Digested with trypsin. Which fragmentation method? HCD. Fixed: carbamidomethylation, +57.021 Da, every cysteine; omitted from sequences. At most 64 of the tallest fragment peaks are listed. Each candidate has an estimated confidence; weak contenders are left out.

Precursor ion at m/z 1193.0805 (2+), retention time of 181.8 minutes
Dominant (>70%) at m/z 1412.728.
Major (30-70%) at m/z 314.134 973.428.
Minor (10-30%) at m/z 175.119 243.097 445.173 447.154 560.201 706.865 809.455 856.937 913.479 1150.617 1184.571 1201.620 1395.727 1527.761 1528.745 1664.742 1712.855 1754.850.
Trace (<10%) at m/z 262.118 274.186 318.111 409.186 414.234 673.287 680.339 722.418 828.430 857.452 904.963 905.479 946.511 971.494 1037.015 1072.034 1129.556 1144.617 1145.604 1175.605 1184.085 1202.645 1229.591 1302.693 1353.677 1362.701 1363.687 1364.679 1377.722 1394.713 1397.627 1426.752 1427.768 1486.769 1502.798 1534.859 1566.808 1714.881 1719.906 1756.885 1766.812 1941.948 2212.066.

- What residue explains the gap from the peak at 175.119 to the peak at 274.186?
  Gap: 99.067 | Match: valine (V) | Residue mass: 99.068

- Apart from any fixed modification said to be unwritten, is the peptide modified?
  Yes. The peptide carries the following: acetylation on the N-terminus.

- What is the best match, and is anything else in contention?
  [Acetyl]-AEAMDLGKDPNGPTHSSTLFVR [near certain]

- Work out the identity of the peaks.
  175.119  y1
243.097  b2
274.186  y2
314.134  b3
318.111  int. AMD
414.234  int. DLGK
445.173  b4
447.154  int. EAMD
560.201  b5
673.287  b6
706.865  y13++
722.418  y6
809.455  y7
828.430  y15++
856.937  y16++
904.963  y17-NH3++
913.479  y17++
946.511  y8
973.428  b9
1072.034  y20++
1144.617  y10
1184.085  precursor-H2O++
1184.571  precursor-NH3++
1201.620  y11
1394.713  y13-H2O
1412.728  y13
1527.761  y14
1712.855  y16

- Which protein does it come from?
  Telomeric repeat-binding factor 2-interacting protein 1 (TERF2IP, Q9NYB0), residues 2 to 23.